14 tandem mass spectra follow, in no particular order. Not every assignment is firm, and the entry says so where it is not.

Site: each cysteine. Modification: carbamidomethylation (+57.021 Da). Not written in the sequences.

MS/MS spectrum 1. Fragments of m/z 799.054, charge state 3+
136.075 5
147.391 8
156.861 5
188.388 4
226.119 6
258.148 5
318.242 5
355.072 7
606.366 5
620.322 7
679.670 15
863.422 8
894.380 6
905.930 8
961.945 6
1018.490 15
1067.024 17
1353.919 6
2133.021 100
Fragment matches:
- 620.322: y10^2+
- 905.930: y15^2+
- 1018.490: y17^2+
- 2133.021: y18
- 1067.024: y18^2+
- 258.148: y2-NH3
- 226.119: int. PQ
- 136.075: Imm-Y
Peptide call: VYPPQSPEEEPRPAFVCHQK (tentative)

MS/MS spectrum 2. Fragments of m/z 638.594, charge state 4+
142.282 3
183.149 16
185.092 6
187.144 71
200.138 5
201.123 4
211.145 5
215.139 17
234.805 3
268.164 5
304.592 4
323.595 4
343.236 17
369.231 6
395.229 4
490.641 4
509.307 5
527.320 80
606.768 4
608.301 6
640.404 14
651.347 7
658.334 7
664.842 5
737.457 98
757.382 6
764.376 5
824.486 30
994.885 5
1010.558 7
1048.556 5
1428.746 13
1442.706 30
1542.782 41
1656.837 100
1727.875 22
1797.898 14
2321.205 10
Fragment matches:
- 343.236: y3
- 527.320: y5
- 640.404: y6
- 737.457: y7
- 369.231: y7^2+
- 824.486: y8
- 215.139: b2
- 651.347: b6
- 658.334: b12^2+
- 1428.746: b13
- 1542.782: b14
- 1656.837: b15
- 1727.875: b16
- 509.307: y5-H2O
- 268.164: b3-H2O
- 1797.898: b17-NH3
- 187.144: a2
- 183.149: int. PL-CO
- 185.092: int. SP
- 211.145: int. PL
- 395.229: int. SPLP
Peptide call: TLADLHIEGIHDLNNASPLPSPVK (good)
Explained intensity: 84%

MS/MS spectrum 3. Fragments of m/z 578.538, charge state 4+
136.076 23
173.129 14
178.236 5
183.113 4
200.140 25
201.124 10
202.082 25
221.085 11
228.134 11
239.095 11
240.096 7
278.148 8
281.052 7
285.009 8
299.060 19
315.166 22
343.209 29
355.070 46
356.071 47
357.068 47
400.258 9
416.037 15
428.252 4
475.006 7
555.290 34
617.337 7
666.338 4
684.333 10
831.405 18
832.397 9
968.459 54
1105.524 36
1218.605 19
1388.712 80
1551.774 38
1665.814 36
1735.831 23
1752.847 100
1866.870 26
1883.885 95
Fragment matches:
- 343.209: y3
- 555.290: y5
- 278.148: y5^2+
- 684.333: y6
- 831.405: y7
- 968.459: y8
- 1105.524: y9
- 1218.605: y10
- 1388.712: y12
- 1551.774: y13
- 1665.814: y14
- 1752.847: y15
- 1883.885: y16
- 201.124: b2
- 315.166: b3
- 428.252: b4
- 1735.831: y15-NH3
- 1866.870: y16-NH3
- 183.113: b2-H2O
- 173.129: a2
- 400.258: a4
- 200.140: int. NI-CO
- 202.082: int. SN
- 228.134: int. NI
- 136.076: Imm-Y
Peptide call: LSNIMSNYGLLHHFEPDAPR (firm)
Explained intensity: 75%

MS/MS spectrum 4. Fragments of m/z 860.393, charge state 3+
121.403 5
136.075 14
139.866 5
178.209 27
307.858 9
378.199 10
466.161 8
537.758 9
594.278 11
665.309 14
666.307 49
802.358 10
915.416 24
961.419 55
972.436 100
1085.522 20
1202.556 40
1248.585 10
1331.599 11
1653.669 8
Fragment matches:
- 378.199: y4
- 594.278: y6
- 665.309: y7
- 915.416: y9
- 972.436: y10
- 1085.522: y11
- 1248.585: y12
- 961.419: b8
- 537.758: b9^2+
- 1202.556: b10
- 1331.599: b11
- 666.307: b11^2+
- 136.075: Imm-Y
Peptide call: INNHEHTDLQEYIGSYATDSSGK (good)
Explained intensity: 83%

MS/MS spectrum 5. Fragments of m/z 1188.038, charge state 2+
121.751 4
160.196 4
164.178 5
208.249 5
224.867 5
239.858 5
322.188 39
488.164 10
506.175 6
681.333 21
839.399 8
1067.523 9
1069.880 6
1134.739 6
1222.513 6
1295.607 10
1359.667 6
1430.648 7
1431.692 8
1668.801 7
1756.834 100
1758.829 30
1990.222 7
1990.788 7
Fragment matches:
- 322.188: y2
- 681.333: y5
- 839.399: y7
- 1067.523: y9
- 1430.648: y12
- 1756.834: y16
- 506.175: b5
- 488.164: b5-H2O
Peptide call: TDSDSIPTGAFTDVEGTPFDFR (good)
Explained intensity: 63%

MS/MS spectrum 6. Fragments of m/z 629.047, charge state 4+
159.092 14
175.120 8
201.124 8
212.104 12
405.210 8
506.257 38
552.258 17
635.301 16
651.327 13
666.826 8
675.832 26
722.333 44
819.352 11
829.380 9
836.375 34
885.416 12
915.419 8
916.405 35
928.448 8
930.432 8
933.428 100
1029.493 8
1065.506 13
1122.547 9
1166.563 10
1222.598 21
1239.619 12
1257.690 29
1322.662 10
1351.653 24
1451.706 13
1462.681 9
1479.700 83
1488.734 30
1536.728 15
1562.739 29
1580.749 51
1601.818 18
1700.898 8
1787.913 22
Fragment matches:
- 175.120: y1
- 405.210: y3
- 506.257: y4
- 635.301: y5
- 722.333: y6
- 836.375: y7
- 933.428: y8
- 552.258: b4
- 651.327: b5
- 1222.598: b11
- 675.832: b12^2+
- 1479.700: b13
- 1580.749: b14
- 819.352: y7-NH3
- 915.419: y8-H2O
- 916.405: y8-NH3
- 666.826: b12-H2O^2+
- 1462.681: b13-NH3
- 1562.739: b14-H2O
- 201.124: a2
- 1451.706: a13
- 212.104: int. PN
- 159.092: Imm-W
Peptide call: DLWHVSRPSGSQETPNSETTER (firm)
Explained intensity: 71%

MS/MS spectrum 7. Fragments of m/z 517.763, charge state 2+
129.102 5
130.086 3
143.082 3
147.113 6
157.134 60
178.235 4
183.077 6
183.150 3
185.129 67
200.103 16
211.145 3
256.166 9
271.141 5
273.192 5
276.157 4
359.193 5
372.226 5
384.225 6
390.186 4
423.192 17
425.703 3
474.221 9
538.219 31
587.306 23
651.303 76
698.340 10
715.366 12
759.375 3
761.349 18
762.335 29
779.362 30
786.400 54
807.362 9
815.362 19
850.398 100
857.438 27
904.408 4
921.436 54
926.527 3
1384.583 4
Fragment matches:
- 147.113: y1
- 276.157: y2
- 423.192: y3
- 538.219: y4
- 651.303: y5
- 779.362: y6
- 390.186: y6^2+
- 850.398: y7
- 425.703: y7^2+
- 921.436: y8
- 185.129: b2
- 256.166: b3
- 384.225: b4
- 759.375: b7
- 129.102: y1-H2O
- 130.086: y1-NH3
- 359.193: y3-CH4SO
- 474.221: y4-CH4SO
- 587.306: y5-CH4SO
- 715.366: y6-CH4SO
- 761.349: y6-H2O
- 762.335: y6-NH3
- 786.400: y7-CH4SO
- 857.438: y8-CH4SO
- 904.408: y8-NH3
- 157.134: a2
- 143.082: int. AA
- 200.103: int. AQ
- 271.141: int. AAQ
Peptide call: LAAQLDM[Oxidation]EK (firm)
Explained intensity: 91%

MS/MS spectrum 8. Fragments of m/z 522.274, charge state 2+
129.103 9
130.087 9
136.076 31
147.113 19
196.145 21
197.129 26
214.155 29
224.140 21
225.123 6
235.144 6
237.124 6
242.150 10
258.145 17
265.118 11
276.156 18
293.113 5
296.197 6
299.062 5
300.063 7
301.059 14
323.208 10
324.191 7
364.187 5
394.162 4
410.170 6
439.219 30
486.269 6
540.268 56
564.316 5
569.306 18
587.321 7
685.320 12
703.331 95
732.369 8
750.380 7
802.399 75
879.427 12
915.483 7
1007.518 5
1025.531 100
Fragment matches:
- 147.113: y1
- 276.156: y2
- 439.219: y3
- 540.268: y4
- 703.331: y5
- 802.399: y6
- 915.483: y7
- 242.150: b2
- 129.103: y1-H2O
- 130.087: y1-NH3
- 258.145: y2-H2O
- 685.320: y5-H2O
- 224.140: b2-H2O
- 225.123: b2-NH3
- 323.208: b3-H2O
- 324.191: b3-NH3
- 486.269: b4-H2O
- 587.321: b5-H2O
- 750.380: b6-H2O
- 879.427: b7-H2O
- 214.155: a2
- 237.124: int. YT-CO
- 265.118: int. YT
- 293.113: int. YE
- 364.187: int. VYT
- 394.162: int. TYE
- 136.076: Imm-Y
Peptide call: QLVYTYEK (firm)
Explained intensity: 70%

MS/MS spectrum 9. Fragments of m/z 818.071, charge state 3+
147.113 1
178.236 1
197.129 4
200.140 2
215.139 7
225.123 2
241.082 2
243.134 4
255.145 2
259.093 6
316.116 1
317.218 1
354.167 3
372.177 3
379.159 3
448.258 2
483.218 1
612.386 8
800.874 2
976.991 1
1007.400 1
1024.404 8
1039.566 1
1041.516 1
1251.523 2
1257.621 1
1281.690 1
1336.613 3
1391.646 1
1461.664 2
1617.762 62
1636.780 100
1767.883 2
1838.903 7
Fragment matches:
- 147.113: y1
- 317.218: y3
- 448.258: y4
- 1039.566: y9
- 1767.883: y15
- 1838.903: y16
- 243.134: b2
- 372.177: b3
- 225.123: b2-H2O
- 354.167: b3-H2O
- 215.139: a2
Peptide call: EIEEIAEDLENQHVQQVMGIK (good)
Explained intensity: 13%

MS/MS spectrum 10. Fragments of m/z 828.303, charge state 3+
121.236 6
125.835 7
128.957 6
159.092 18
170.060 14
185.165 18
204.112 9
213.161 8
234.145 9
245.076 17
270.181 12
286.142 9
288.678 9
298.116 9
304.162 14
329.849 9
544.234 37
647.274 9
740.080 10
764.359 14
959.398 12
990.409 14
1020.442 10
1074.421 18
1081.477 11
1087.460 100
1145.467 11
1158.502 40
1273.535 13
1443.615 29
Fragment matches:
- 234.145: y2
- 959.398: y8
- 1074.421: y9
- 1145.467: y10
- 764.359: y7-CH4SO
- 298.116: b2-NH3
- 159.092: Imm-W
Peptide call: WQDEDESGDEM[Oxidation]ADMNDM[Oxidation]FASK (tentative) or WQDEDESGDEM[Oxidation]ADM[Oxidation]NDMFASK (speculative)

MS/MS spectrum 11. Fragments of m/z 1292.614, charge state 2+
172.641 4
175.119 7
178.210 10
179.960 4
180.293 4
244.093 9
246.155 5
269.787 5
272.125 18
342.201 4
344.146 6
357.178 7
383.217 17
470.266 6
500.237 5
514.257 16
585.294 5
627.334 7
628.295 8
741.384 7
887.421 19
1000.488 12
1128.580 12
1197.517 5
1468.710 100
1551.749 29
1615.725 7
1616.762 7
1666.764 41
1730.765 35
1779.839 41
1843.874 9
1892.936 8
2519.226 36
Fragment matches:
- 175.119: y1
- 246.155: y2
- 383.217: y3
- 514.257: y4
- 627.334: y5
- 887.421: y7
- 1000.488: y8
- 1128.580: y9
- 1468.710: y12
- 1615.725: y13
- 1730.765: y14
- 1843.874: y15
- 272.125: b3
- 500.237: b5
- 628.295: b6
- 741.384: b7
- 1551.749: y13-CH4SO
- 1666.764: y14-CH4SO
- 1892.936: y16-CH4SO
- 244.093: int. DQ
- 342.201: int. LLD
- 344.146: int. DLD
- 357.178: int. LDQ
Peptide call: GVDLDQLLDM[Oxidation]PNEQLMELMHAR (firm)
Explained intensity: 75%

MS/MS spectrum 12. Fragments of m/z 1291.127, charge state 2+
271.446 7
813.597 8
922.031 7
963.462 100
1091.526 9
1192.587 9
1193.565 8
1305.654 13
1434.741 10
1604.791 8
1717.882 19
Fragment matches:
- 963.462: y10
- 1091.526: y11
- 1192.587: y12
- 1305.654: y13
- 1717.882: y17
Peptide call: M[Oxidation]LDFNNINGLQLTQPATQGGYGGR (tentative)

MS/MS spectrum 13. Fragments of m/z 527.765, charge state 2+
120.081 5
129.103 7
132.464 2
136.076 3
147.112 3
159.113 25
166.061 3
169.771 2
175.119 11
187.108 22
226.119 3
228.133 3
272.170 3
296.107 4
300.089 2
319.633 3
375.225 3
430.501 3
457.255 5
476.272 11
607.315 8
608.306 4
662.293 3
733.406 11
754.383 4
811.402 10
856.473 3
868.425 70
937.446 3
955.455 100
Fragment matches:
- 147.112: y1
- 375.225: y3
- 476.272: y4
- 607.315: y5
- 754.383: y6
- 811.402: y7
- 868.425: y8
- 955.455: y9
- 187.108: b2
- 129.103: y1-H2O
- 937.446: y9-H2O
- 226.119: b3-H2O
- 662.293: b7-H2O
- 159.113: a2
- 120.081: Imm-F
Peptide call: VSGGFMTVEK (firm)
Explained intensity: 82%

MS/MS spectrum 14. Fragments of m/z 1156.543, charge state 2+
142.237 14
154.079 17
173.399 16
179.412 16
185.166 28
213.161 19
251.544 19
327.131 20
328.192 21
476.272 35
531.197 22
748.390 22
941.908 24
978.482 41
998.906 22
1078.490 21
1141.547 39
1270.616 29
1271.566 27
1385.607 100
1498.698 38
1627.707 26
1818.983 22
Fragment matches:
- 476.272: y4
- 748.390: y7
- 978.482: y9
- 1141.547: y10
- 1385.607: y12
- 1498.698: y13
- 213.161: b2
- 328.192: b3
- 185.166: a2
Peptide call: VIDTQQELDEYTENSASLEK (good)
Explained intensity: 54%

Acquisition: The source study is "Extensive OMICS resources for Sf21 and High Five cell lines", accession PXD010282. Species listed for the study: Spodoptera frugiperda and Trichoplusia ni. Enzyme: trypsin. The peak lists were processed by MaxQuant, which moves fragments of known charge to their 1+ m/z.